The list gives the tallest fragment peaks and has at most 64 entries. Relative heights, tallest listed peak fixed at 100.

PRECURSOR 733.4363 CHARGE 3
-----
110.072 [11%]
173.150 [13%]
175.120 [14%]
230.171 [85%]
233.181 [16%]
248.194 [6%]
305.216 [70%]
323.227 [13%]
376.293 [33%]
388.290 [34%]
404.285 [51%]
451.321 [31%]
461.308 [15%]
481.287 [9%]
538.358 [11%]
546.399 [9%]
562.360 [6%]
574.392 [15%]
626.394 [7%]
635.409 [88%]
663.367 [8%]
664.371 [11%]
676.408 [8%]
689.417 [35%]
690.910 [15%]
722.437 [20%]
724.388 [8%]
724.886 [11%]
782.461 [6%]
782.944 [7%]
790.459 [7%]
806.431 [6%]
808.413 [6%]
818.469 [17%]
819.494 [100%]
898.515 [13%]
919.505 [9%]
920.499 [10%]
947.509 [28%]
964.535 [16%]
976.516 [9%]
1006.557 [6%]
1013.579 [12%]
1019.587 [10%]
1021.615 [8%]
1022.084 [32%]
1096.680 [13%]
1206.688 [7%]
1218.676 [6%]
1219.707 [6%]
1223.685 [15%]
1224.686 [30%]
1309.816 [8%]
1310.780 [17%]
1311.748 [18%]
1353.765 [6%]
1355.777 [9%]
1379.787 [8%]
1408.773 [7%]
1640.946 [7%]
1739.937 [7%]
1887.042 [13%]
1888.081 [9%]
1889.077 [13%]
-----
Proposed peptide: [TMTpro]-VGLDEEK[TMTpro]PSPSK[TMTpro]
P(correct): 99%
PTMs: a TMTpro tag on the N-terminus, a TMTpro tag on K7 and a TMTpro tag on K12
Theoretical neutral mass: 2197.2776 Da
Share of listed intensity explained: 50%
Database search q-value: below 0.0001
Protein: 480-kDa ankyrinG (Ank3, W6PPR4)
Residues: 3445-3456
Protein's organism: Mus musculus
Measured neutral mass: 2197.287 Da
Residues whose order the peaks leave open: none
Fragment ions: 305.22 whole tag, 376.29 a1+, 404.29 b1+, 451.32 y1+, 461.31 b2+, 538.36 y2+, 546.40 a3+, 574.39 b3+, 626.39 y6++, 635.41 y3+, 689.42 b4+, 690.91 y7++, 722.44 y4+, 782.46 b9++, 806.43 DEEK[TMTpro] internal, 818.47 b5+, 819.49 y5+, 919.51 a6+, 947.51 b6+, 1379.79 b7+

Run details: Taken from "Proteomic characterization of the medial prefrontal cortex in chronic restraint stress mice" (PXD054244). The material is from Mus musculus. Sample details: material: medial prefrontal cortex. Proteins were cut into peptides with trypsin. Instrument of acquisition: Orbitrap Fusion Lumos.